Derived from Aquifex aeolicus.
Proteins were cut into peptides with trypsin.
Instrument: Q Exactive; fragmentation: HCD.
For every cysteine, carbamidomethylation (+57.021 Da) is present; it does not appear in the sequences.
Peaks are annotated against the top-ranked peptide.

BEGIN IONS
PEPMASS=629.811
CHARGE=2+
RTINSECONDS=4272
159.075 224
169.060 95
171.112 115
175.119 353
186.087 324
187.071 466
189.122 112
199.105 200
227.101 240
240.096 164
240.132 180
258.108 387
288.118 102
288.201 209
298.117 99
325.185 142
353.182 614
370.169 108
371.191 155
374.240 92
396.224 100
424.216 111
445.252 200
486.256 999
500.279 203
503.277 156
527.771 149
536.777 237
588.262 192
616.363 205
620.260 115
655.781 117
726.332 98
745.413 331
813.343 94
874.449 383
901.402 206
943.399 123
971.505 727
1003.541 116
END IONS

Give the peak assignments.
m/z 374.240: y4
m/z 503.277: y5 +E
m/z 616.363: y6 +I
m/z 745.413: y7 +E
m/z 874.449: y8 +E
m/z 971.505: y9 +P
m/z 486.256: y9²⁺
m/z 536.777: y10²⁺ +T
m/z 187.071: b2 +GE
m/z 288.118: b3 +T
m/z 527.771: y10-H2O²⁺
m/z 169.060: b2-H2O
m/z 159.075: a2
m/z 171.112: int AV
m/z 199.105: int TP
m/z 227.101: int PE
m/z 240.096: int EGA-H2O
m/z 258.108: int EGA
m/z 371.191: int IEGA

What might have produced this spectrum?
GETPEEIEGAVK [99%]

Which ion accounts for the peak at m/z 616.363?
m/z 616.363 = y6; the last 6 residues (IEGAVK), charge 1+.